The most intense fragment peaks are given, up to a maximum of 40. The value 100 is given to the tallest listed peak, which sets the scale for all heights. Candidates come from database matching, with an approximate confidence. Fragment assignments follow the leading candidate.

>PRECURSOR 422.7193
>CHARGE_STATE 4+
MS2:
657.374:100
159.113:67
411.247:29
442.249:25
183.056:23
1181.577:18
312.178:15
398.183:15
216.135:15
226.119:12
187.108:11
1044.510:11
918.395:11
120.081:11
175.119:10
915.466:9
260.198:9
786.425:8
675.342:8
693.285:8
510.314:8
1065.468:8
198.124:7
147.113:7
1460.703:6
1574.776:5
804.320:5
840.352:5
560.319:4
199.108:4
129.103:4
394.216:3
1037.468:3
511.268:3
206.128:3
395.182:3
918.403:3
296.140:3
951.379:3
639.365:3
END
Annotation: 175.12 -> y1 +R | 312.18 -> y2 +H | 411.25 -> y3 +V | 206.13 -> y3(2+) | 510.31 -> y4 +V | 657.37 -> y5 +F | 786.43 -> y6 +E | 915.47 -> y7 +E | 1044.51 -> y8 +E | 1181.58 -> y9 +H | 675.34 -> y11(2+) +PA | 1574.78 -> y13 +PQ | 394.22 -> y3-NH3 | 1460.70 -> y12-NH3 | 198.12 -> int. PQ-CO | 226.12 -> int. PQ | 693.29 -> int. PAHEEE | 120.08 -> immonium F
Interpretation: LPQPAHEEEFVVHR [almost certain, 99%]
Elemental formula: C76H114N22O22
Theoretical neutral mass: 1686.8478 Da
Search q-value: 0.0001
Precursor neutral mass: 1686.848 Da

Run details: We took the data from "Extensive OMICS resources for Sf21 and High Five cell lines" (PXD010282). The study covers Spodoptera frugiperda and Trichoplusia ni. Sample conditions: strain: High Five; material: cells; extract: tryptic peptides, high pH reversed-phase prefractionated; method: MaxQuant Andromeda peak list, HCD FTMS. Protease for the digest: trypsin. Fragment m/z values are singly charged equivalents where a charge could be assigned, and as recorded otherwise.